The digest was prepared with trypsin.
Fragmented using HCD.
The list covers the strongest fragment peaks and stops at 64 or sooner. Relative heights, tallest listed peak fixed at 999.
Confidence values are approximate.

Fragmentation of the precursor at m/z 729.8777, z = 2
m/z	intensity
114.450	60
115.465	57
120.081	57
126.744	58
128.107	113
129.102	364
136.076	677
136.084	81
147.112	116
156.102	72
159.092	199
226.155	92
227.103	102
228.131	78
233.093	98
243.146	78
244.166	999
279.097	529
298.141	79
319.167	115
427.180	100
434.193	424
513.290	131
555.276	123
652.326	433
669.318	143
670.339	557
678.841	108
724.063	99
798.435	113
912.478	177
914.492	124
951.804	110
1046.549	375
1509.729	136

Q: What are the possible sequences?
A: [Acetyl]-IYDLNKPEAEPK
Confidence: very high, 99%

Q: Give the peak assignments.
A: 128.107 -> a1, 129.102 -> y1-H2O, 136.076 -> immonium Y, 147.112 -> y1, 156.102 -> b1, 226.155 -> y2-H2O, 227.103 -> int. PE, 243.146 -> int. NK, 244.166 -> y2, 279.097 -> int. YD, 298.141 -> int. PEA, 319.167 -> b2, 427.180 -> int. PEAE, 434.193 -> b3, 513.290 -> y9++, 555.276 -> y5-H2O, 652.326 -> y11++, 670.339 -> y6, 798.435 -> y7, 912.478 -> y8